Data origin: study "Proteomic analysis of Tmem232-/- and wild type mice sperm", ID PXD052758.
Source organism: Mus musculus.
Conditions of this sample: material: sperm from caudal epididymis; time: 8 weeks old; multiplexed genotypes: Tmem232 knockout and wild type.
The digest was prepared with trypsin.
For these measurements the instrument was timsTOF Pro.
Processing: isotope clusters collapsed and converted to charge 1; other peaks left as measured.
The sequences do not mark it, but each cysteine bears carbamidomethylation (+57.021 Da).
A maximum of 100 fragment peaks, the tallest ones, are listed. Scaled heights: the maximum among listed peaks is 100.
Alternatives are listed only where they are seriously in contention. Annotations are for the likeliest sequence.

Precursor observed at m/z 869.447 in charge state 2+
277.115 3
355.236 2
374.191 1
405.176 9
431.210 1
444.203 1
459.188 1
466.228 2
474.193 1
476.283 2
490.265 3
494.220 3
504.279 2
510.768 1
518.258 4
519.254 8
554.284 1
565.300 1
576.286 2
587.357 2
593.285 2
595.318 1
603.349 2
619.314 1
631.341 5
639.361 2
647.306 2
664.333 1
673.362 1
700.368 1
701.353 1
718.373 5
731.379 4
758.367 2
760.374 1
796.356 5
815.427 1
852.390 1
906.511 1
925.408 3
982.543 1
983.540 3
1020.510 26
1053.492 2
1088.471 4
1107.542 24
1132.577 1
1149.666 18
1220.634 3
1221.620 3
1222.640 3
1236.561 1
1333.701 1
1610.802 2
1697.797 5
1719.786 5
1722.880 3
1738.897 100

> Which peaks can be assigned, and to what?
ion	m/z
y5	519.25
y6	647.31
y9	1020.51
y9(2+)	510.77
y10	1107.54
y10(2+)	554.28
y11	1220.63
y12	1333.70
y13(2+)	731.38
b2	277.12
b3	405.18
b4	518.26
b5	631.34
b6	718.37
b7	815.43
b6-H2O	700.37
b6-NH3	701.35
a4	490.27
a5	603.35

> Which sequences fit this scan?
FEQLLSPYLQGEASR
Probability: 99%

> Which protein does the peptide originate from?
Protein Niban 1 (Niban1, Q3UW53), residues 453 to 467.